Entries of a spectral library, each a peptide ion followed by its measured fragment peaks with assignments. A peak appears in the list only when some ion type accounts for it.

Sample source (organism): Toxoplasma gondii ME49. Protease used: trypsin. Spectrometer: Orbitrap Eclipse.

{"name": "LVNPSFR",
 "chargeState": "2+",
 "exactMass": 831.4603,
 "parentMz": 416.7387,
 "peaks": [[86.10,999,"imm L/I"],[620.32,563,"y5"],[185.16,475,"a2"],[506.27,406,"y4"],[175.12,205,"y1"],[120.08,137,"imm F"],[213.16,115,"b2"],[719.38,109,"y6"],[603.29,90,"y5-NH3"],[253.64,67,"y4^2+"],[409.22,67,"y3"],[489.25,66,"y4-NH3"],[158.09,56,"y1-NH3"],[212.10,45,"int NP"],[322.19,44,"y2"],[602.30,43,"y5-H2O"],[87.06,41,"imm N"],[214.12,34,"int VN"],[327.20,34,"b3"],[112.09,32,"imm R-NH3"]]}
Est. probability: 99%

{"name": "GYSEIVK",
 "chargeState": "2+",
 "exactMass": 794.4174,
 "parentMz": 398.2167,
 "peaks": [[136.08,999,"imm Y"],[193.10,799,"a2"],[86.10,338,"imm L/I"],[575.34,306,"y5"],[217.08,283,"int SE"],[330.17,254,"int SEI"],[246.18,219,"y2"],[147.11,206,"y1"],[129.10,149,"y1-H2O"],[84.08,124,"imm K-NH3"],[130.09,105,"y1-NH3"],[72.08,105,"imm V"],[359.27,71,"y3"],[221.09,48,"b2"],[84.04,43,"imm E-H2O"],[185.16,41,"int IV-CO"],[189.09,40,"int SE-CO"],[488.31,33,"y4"],[419.16,24,"b4-H2O"],[215.14,23,"int EI-CO"],[429.23,23,"int SEIV"],[102.05,22,"imm E"],[228.17,22,"y2-H2O"],[312.16,21,"int SEI-H2O"],[213.16,18,"int IV"],[470.30,16,"y4-H2O"],[243.13,16,"int EI"],[290.11,14,"b3-H2O"],[199.07,10,"int SE-H2O"]]}
Est. probability: 99%

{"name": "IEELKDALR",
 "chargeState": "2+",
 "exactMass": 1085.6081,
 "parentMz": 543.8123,
 "peaks": [[844.49,999,"y7"],[86.10,820,"imm L/I"],[487.27,763,"y8^2+"],[715.45,682,"y6"],[602.36,656,"y5"],[973.53,624,"y8"],[413.74,580,"y7-H2O^2+"],[215.14,573,"a2"],[243.13,555,"b2"],[474.27,490,"y4"],[478.26,452,"y8-H2O^2+"],[372.18,405,"b3"],[359.24,257,"y3"],[175.12,235,"y1"],[422.75,198,"y7^2+"],[259.09,128,"int EE"],[826.48,113,"y7-H2O"],[84.08,82,"imm K-NH3"],[358.23,66,"y6^2+"],[129.11,62,"imm R"]]}
Est. probability: 99%

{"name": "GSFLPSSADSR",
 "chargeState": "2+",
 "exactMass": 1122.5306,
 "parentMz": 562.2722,
 "peaks": [[719.33,999,"y7"],[120.08,425,"imm F"],[274.12,343,"b3-H2O"],[262.15,165,"y2"],[292.13,85,"b3"],[360.17,79,"y7^2+"],[622.28,70,"y6"],[832.43,59,"y8"],[175.12,57,"y1"],[431.18,36,"y4-NH3"],[701.32,33,"y7-H2O"],[702.31,31,"y7-NH3"],[535.25,29,"y5"],[377.22,21,"a4"],[405.22,20,"b4"]]}
Est. probability: 99%